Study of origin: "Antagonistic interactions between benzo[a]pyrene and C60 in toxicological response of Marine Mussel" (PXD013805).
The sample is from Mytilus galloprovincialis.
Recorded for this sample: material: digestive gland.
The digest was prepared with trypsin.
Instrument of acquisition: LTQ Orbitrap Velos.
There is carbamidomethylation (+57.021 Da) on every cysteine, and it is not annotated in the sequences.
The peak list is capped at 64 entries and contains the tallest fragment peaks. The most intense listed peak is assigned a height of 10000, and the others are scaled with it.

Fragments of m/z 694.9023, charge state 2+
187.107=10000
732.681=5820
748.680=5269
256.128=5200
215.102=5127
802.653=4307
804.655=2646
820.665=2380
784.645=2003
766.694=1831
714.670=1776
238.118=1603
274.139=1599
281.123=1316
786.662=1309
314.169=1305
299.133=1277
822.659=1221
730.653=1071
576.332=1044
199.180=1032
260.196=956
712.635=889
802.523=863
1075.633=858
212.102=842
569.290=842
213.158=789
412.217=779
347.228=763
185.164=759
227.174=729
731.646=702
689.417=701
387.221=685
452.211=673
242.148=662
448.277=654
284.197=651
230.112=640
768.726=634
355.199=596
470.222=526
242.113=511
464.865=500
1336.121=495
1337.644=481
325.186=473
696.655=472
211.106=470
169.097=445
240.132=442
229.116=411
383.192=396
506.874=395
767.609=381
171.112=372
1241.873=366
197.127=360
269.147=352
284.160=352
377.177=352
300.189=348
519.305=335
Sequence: DVVSSVIIGATSIK
How sure: secure, 99%
Alternative assignments: none in contention
Chemical formula: C61H109N15O21; Precursor error: -1.6 ppm; Explained intensity: 40%; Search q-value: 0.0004; Residues whose order the peaks leave open: D1-V2, S4-I7, G9-A10, I13-K14
Labelled peaks: 260.196 = y2 +IK | 347.228 = y3 +S | 448.277 = y4 +T | 576.332 = y6 +GA | 689.417 = y7 +I | 1075.633 = y11 | 215.102 = b2 +DV | 314.169 = b3 +V | 383.192 = b4-H2O | 470.222 = b5-H2O | 569.290 = b6-H2O | 187.107 = a2 | 212.102 = GAT-H2O internal | 230.112 = GAT internal | 242.148 = IGA internal | 256.128 = VSS-H2O internal | 274.139 = VSS internal | 284.197 = IIG internal | 300.189 = SVI internal | 387.221 = SSVI internal